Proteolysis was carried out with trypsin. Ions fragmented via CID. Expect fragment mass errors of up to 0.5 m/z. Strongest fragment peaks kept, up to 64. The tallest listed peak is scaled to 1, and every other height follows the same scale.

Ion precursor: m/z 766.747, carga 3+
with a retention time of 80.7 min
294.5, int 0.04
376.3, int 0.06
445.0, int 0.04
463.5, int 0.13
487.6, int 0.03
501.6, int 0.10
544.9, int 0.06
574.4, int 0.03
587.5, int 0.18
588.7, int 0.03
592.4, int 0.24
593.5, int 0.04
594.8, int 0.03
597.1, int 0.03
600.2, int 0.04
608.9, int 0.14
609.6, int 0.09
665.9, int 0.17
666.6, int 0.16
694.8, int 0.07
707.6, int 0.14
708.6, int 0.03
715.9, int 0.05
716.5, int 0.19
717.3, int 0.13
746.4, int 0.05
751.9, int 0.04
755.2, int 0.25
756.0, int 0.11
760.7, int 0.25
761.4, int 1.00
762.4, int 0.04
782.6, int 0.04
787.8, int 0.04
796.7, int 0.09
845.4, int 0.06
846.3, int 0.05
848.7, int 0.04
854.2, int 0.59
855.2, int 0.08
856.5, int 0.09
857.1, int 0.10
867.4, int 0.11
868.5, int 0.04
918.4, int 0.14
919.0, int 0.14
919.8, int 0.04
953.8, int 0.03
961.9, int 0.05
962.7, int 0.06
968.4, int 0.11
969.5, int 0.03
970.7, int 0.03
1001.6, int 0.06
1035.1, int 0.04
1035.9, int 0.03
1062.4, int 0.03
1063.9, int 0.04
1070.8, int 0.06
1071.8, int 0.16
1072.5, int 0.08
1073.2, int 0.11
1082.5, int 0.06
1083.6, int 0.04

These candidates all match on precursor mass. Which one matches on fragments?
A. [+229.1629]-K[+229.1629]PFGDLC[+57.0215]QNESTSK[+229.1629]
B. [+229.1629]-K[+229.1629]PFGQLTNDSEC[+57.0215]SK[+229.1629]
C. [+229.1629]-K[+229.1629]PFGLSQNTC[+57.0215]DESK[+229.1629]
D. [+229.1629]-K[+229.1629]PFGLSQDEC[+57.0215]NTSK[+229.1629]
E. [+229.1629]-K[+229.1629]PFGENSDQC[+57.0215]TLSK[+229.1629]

C fits best.

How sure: 99%
Ion assignments:
| m/z | ion |
|---|---|
| 376.3 | y1 +K[+229.1629] |
| 463.5 | y2 +S |
| 592.4 | y3 +E |
| 867.4 | y5 +C[+57.0215]D |
| 968.4 | y6 +T |
| 1082.5 | y7 +N |
| 856.5 | y13++ |
| 587.5 | b1 +[+229.1629]-K[+229.1629] |
| 501.6 | b5++ |
| 608.9 | b7++ +SQ |
| 665.9 | b8++ +N |
| 716.5 | b9++ +T |
| 796.7 | b10++ +C[+57.0215] |
| 854.2 | b11++ +D |
| 918.4 | b12++ +E |
| 1070.8 | b6-H2O |
| 1071.8 | b6-NH3 |
| 707.6 | y4 or b9-H2O++ |
| 588.7 | b1 isotope |
| 593.5 | y3 isotope |
| 868.5 | y5 isotope |
| 969.5 | y6 isotope |
| 1083.6 | y7 isotope |